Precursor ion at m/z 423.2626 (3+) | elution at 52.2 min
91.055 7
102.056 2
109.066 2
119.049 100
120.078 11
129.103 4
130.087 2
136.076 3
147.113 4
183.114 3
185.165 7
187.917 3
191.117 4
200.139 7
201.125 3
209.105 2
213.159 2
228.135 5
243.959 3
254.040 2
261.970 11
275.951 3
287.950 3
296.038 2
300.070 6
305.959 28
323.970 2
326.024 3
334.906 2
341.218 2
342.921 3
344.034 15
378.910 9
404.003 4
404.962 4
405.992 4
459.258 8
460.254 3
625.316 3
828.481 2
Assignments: 129.103 -> y1-H2O, 130.087 -> y1-NH3, 147.113 -> y1, 185.165 -> a2, 213.159 -> b2, 459.258 -> y5, 828.481 -> y8
Proposed peptides:
1. VINLLQKPSAGK, probability 0.90
Formula: C57H102N16O16; Calculated mass: 1266.7660 Da; Explained intensity: 10%; Cleavages seen: 4 of 11; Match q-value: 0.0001; Protein: Methionine import ATP-binding protein MetN (metN, Q97T09); Protein positions: 54-65; Protein's organism: Streptococcus pneumoniae; Precursor neutral mass: 1266.766 Da; Residues whose order the peaks leave open: V1-I2, N3-L4, L5-K7, P8-G11

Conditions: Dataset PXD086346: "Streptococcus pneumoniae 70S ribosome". Origin (species): Streptococcus pneumoniae TIGR4. The sample: strain: TIGR4; material: purified 70S ribosome; genotype: wild type; extract: in-gel trypsin digest, three gel slices. Protease: trypsin. Instrument of acquisition: Q Exactive HF.